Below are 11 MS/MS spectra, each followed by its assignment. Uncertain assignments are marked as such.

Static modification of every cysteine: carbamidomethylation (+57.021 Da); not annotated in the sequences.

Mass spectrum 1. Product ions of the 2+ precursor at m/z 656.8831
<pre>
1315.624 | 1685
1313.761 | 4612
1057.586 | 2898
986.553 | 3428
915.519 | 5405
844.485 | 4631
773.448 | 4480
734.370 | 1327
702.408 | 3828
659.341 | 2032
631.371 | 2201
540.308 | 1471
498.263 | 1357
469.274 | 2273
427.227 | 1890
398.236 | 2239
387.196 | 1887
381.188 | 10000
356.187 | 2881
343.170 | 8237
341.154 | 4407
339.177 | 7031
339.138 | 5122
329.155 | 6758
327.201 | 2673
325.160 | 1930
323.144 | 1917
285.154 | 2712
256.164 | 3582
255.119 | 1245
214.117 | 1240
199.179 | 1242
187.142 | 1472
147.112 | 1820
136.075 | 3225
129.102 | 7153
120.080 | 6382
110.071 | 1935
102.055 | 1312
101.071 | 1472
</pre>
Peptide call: AAAAAAAAAVSRRR
Est. probability: 0.90
Other possibilities: none
Formula: C53H97N23O16
Calculated mass: 1311.7484 Da
Backbone bonds with an ion: 5 of 13
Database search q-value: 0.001
Order not shown by the fragments: A8-R14
Peak identities: 214.117 b3, 285.154 b4, 356.187 b5, 427.227 b6, 498.263 b7

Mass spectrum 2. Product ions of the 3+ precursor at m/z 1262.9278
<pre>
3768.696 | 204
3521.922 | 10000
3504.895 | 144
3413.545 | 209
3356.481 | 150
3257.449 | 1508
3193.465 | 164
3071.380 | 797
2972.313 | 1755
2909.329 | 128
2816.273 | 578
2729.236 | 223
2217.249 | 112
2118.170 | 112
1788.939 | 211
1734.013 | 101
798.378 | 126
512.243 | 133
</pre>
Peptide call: GTNTGVWVGVSGSEASEALSRDPETLLGYSM(+15.99)VGCQR
Est. probability: 0.60
Other possibilities: something unlisted 0.40
Peak identities: 2972.313 y28, 3071.380 y29, 3193.465 y30-CH4SO, 3257.449 y30, 3413.545 y32

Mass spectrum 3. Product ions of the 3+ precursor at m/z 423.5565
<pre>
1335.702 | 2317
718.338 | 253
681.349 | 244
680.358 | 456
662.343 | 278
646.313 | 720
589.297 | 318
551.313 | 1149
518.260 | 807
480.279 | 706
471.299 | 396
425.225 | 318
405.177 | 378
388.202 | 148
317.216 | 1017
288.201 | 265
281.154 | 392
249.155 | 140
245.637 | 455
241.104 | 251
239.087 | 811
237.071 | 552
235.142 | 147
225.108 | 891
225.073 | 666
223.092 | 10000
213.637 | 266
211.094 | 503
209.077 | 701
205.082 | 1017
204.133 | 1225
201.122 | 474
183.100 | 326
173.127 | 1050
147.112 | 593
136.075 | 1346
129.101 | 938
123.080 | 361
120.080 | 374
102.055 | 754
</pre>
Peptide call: M(+15.99)KEIAEAYLGK
Est. probability: 0.99
Other possibilities: none
Formula: C56H93N13O18S
Calculated mass: 1267.6482 Da
Backbone bonds with an ion: 8 of 10
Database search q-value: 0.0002
Order not shown by the fragments: M1-E3
Peak identities: 102.055 imm(E), 129.101 y1-H2O, 136.075 imm(Y), 147.112 y1, 204.133 y2, 317.216 y3, 405.177 b3, 480.279 y4, 518.260 b4, 551.313 y5, 589.297 b5, 662.343 y6-H2O, 680.358 y6, 718.338 b6

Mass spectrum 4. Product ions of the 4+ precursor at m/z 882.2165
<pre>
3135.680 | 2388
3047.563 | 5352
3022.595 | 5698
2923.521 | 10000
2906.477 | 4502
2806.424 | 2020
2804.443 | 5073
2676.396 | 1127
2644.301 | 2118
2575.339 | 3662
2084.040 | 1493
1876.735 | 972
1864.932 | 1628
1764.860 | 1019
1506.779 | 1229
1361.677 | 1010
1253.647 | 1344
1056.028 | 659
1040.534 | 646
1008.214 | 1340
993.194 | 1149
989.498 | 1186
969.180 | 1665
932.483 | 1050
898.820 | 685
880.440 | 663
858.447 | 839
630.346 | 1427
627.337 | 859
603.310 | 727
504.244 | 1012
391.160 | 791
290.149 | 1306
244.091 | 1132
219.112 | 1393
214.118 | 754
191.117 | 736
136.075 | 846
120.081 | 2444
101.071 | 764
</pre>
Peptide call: GADFLVTEVENGGSLGSKKGVNLPGAAVDLPAVSEK
Est. probability: 0.60
Other possibilities: something unlisted 0.40
Peak identities: 101.071 a2, 120.081 imm(F), 214.118 int(VN), 244.091 b3, 391.160 b4, 504.244 b5, 603.310 b6, 627.337 y13 2+, 630.346 y6, 858.447 y8, 932.483 b9, 1008.214 y31 3+, 2676.396 y28-NH3, 2804.443 y29-H2O, 2906.477 y30-NH3, 2923.521 y30, 3022.595 y31, 3047.563 b32-NH3, 3135.680 y32

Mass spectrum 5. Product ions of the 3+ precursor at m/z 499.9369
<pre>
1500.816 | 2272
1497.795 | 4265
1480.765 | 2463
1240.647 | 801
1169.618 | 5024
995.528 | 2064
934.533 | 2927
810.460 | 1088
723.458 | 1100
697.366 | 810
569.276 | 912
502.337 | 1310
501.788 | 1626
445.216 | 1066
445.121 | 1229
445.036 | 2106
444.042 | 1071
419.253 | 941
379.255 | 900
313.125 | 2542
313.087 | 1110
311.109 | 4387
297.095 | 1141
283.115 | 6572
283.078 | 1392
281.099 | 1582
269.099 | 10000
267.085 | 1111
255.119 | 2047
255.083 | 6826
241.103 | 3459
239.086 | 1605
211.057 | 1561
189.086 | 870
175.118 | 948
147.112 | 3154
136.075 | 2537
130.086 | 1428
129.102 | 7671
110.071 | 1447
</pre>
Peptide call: KEAPPM(+15.99)EKPEVVK
Est. probability: 0.90
Other possibilities: none
Formula: C66H112N16O21S
Calculated mass: 1496.7909 Da
Backbone bonds with an ion: 3 of 12
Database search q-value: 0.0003
Order not shown by the fragments: K1-E2, P4-V12
Peak identities: 129.102 y1-H2O, 130.086 y1-NH3, 147.112 y1, 810.460 y7-H2O, 1169.618 y10, 1240.647 y11, 1497.795 prec

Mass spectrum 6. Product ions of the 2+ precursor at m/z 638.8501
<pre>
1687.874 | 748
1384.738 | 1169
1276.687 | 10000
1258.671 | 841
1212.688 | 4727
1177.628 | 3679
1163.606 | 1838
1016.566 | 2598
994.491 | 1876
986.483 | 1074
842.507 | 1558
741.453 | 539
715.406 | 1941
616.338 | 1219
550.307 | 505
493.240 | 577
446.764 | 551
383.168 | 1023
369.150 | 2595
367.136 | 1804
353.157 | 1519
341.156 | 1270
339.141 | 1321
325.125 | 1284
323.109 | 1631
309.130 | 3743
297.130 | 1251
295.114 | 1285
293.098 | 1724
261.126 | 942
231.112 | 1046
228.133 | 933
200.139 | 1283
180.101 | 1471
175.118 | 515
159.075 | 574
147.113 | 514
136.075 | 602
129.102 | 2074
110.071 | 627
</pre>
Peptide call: IM(+15.99)SSPLSKELR
Est. probability: 0.90
Other possibilities: none
Formula: C54H97N15O18S
Calculated mass: 1275.6857 Da
Backbone bonds with an ion: 4 of 10
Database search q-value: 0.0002
Order not shown by the fragments: P5-L10
Peak identities: 175.118 y1, 261.126 b2, 842.507 y7, 1016.566 y9, 1163.606 y10, 1276.687 prec

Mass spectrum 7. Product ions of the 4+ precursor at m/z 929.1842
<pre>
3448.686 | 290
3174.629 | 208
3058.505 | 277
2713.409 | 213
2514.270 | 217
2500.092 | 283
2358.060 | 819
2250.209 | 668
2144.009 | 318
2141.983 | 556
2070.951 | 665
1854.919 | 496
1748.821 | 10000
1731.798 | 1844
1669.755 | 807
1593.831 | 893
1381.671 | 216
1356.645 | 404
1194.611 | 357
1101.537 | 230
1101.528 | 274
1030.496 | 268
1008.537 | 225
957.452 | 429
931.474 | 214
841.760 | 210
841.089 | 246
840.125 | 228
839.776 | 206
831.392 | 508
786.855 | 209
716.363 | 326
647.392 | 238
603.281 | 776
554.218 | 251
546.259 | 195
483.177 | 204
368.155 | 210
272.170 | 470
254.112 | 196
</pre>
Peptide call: ADLM(+15.99)DRLQAALDNEAGGRPAM(+15.99)EPGNGSLDLGGDAAGR
Est. probability: 0.90
Other possibilities: none
Formula: C149H245N49O58S2
Calculated mass: 3712.7169 Da
Backbone bonds with an ion: 11 of 36
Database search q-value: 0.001
From protein: Heterogeneous nuclear ribonucleoprotein U (Hnrnpu, Q8VEK3)
Order not shown by the fragments: A1-L7, Q8-A9, D12-E14, G16-R18, P19-E22, P23-D29, G32-R37
Peak identities: 546.259 y6, 603.281 y7, 716.363 y8, 786.855 b14 2+, 831.392 b7, 957.452 b18 2+, 1030.496 b9, 1101.537 b10, 1356.645 y15, 2070.951 y22, 2141.983 y23, 2358.060 b22, 2500.092 y26

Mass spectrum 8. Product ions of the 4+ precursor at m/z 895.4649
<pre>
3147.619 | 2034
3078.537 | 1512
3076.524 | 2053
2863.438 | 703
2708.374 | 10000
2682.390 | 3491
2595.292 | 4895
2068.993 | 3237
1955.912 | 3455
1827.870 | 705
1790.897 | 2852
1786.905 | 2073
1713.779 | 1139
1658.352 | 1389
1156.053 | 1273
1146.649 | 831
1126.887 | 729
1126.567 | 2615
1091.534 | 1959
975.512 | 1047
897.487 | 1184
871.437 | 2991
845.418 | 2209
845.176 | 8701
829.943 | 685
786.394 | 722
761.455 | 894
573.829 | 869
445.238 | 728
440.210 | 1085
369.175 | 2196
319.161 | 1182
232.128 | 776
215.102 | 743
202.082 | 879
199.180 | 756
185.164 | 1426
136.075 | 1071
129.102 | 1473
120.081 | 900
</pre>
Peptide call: WNTEDKVSHVSTGGGASLELLEGKVLPGVDALSNV
Est. probability: 0.90
Other possibilities: none
Formula: C156H252N42O54
Calculated mass: 3577.8264 Da
Backbone bonds with an ion: 11 of 34
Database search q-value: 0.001
From protein: Phosphoglycerate kinase 1 (Pgk1, P09411)
Order not shown by the fragments: W1-S17, L18-E19, G23-V25, P27-D30, N34-V35
Peak identities: 202.082 int(SN), 215.102 y2-NH3, 232.128 y2, 319.161 y3, 369.175 int(PGVD), 440.210 int(PGVDA), 871.437 y9, 1091.534 b21 2+, 1156.053 b22 2+, 1713.779 b17, 1955.912 b19, 2068.993 b20, 2595.292 b25, 2708.374 b26, 3076.524 b30, 3147.619 b31

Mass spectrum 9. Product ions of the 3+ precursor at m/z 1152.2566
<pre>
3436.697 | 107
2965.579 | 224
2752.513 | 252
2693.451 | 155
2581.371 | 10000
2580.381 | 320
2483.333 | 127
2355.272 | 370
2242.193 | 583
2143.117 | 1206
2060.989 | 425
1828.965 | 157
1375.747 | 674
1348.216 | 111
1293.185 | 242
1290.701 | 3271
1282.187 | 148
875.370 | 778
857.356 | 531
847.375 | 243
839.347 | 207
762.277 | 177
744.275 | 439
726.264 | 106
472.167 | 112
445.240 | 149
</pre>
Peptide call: EGTDSSQGIPQLVSNISACQVIAEAVRTTLGPR
Est. probability: 0.90
Other possibilities: none
Formula: C144H244N44O52S
Calculated mass: 3453.7522 Da
Backbone bonds with an ion: 9 of 32
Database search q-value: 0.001
Order not shown by the fragments: E1-S5, S6-Q7, S14-I16, S17-R33
Peak identities: 472.167 b5-H2O, 744.275 b8-H2O, 847.375 a9, 857.356 b9-H2O, 875.370 b9, 1282.187 y24-NH3 2+, 1290.701 y24 2+, 1375.747 y26 2+, 1828.965 y17, 2143.117 y20, 2242.193 y21, 2355.272 y22, 2483.333 y23, 2580.381 y24, 2693.451 y25, 2965.579 y28

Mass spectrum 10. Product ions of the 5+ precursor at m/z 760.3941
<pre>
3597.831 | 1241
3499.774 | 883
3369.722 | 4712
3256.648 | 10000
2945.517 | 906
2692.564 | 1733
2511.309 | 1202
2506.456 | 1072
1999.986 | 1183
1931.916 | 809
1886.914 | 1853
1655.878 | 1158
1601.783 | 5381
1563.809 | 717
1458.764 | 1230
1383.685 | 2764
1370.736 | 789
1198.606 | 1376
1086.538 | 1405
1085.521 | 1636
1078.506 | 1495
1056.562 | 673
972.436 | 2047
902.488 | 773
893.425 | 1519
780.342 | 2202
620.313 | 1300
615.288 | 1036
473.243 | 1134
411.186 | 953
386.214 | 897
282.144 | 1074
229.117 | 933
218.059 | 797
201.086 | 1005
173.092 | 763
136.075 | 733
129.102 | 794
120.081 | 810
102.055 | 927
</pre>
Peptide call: EAVELPLTHFELYKQIGIDPPRGVLM(+15.99)YGPPGCGK
Est. probability: 0.90
Other possibilities: none
Formula: C173H269N43O49S2
Calculated mass: 3796.9321 Da
Backbone bonds with an ion: 8 of 33
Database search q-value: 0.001
Order not shown by the fragments: E1-A2, V3-E4, P6-Q15, G17-D19, P20-Y27, P29-K34
Peak identities: 102.055 a1, 120.081 imm(F), 129.102 y1-H2O, 136.075 imm(Y), 173.092 a2, 201.086 b2, 218.059 int(GC), 229.117 int(VE), 282.144 b3-H2O, 411.186 b4-H2O, 615.288 y6, 1563.809 b27 2+, 1601.783 y15, 1886.914 y18, 1999.986 y19, 3256.648 y29, 3369.722 y30, 3597.831 y32

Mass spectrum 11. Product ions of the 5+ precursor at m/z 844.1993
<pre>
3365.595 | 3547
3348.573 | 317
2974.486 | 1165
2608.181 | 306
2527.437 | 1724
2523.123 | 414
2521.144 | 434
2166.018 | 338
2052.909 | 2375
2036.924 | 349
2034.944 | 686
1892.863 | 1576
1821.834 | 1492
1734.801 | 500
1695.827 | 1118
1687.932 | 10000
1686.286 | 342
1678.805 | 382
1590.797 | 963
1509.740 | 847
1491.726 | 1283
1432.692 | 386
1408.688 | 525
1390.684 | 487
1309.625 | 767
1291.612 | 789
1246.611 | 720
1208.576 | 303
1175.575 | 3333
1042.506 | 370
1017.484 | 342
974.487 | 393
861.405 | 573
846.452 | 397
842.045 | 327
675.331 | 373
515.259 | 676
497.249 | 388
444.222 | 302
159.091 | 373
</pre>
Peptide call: TNHIGHTGYLNTVTVSPDGSLCASGGKDGQAM(+15.99)LWDLNEGK
Est. probability: 0.90
Other possibilities: none
Formula: C178H278N52O63S2
Calculated mass: 4215.9590 Da
Backbone bonds with an ion: 12 of 39
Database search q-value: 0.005
From protein: Small ribosomal subunit protein RACK1 (RACK1, P63244)
Order not shown by the fragments: T1-N11, V15-S16, P17-L21, G25-M32, D35-K40
Peak identities: 159.091 imm(W), 675.331 y6, 861.405 y7, 974.487 y8, 1017.484 b20-H2O 2+, 1208.576 b11, 1291.612 b12-H2O, 1309.625 b12, 1390.684 b13-H2O, 1408.688 b13, 1491.726 b14-H2O, 1509.740 b14, 1590.797 b15-H2O, 1695.827 b16, 1734.801 y16, 1821.834 y17, 1892.863 y18, 2034.944 b20-NH3, 2052.909 y19, 2523.123 b25-NH3

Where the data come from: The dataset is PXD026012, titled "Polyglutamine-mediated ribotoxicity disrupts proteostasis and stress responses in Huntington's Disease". The study's record names Homo sapiens and Mus musculus. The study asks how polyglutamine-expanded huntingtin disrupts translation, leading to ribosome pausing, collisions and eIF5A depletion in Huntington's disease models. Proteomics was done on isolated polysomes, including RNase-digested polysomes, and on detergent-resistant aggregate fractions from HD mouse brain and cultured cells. The proteins underwent trypsin digestion. Multiply charged fragments may be listed at their singly charged m/z, since the data were charge-deconvoluted.